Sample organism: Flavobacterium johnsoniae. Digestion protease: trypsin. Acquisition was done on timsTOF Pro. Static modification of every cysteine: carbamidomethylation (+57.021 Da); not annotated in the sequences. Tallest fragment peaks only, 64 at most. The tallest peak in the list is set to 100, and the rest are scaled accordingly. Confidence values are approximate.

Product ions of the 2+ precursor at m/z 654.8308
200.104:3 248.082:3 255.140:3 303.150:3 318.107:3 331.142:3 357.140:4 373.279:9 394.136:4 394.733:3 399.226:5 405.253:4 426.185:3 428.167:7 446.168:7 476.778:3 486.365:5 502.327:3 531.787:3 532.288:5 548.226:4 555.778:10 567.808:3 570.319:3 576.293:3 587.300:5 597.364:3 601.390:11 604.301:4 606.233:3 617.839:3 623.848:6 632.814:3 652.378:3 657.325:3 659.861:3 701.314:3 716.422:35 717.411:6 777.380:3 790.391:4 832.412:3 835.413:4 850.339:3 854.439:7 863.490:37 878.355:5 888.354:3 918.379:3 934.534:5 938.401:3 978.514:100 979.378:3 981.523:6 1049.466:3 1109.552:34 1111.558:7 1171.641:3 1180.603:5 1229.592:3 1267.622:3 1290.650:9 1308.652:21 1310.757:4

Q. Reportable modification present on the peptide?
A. No modification to report.

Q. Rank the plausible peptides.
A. AGAMDFDDLLLK (confidence 0.99)

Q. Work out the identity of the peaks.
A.
978.51: y_8
863.49: y_7
716.42: y_6
1109.55: y_9
1308.65: parent
601.39: y_5
373.28: y_3
446.17: b_5
428.17: b_5-H2O
486.37: y_4
1180.60: y_10
331.14: b_4
303.15: a_4
200.10: b_3
918.38: b_9-H2O
1049.47: b_10

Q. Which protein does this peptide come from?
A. DNA 3'-5' helicase (SAMN05444388_11062, A0A1M5SN30), residues 189 to 200; it is shared, with other genes numbering 1.

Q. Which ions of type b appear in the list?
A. b3, b4, b5 and b10.

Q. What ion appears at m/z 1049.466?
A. m/z 1049.466 is due to b_10, that is, the first 10 residues (AGAMDFDDLL), charge 1+.

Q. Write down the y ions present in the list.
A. y3, y4, y5, y6, y7, y8, y9 and y10.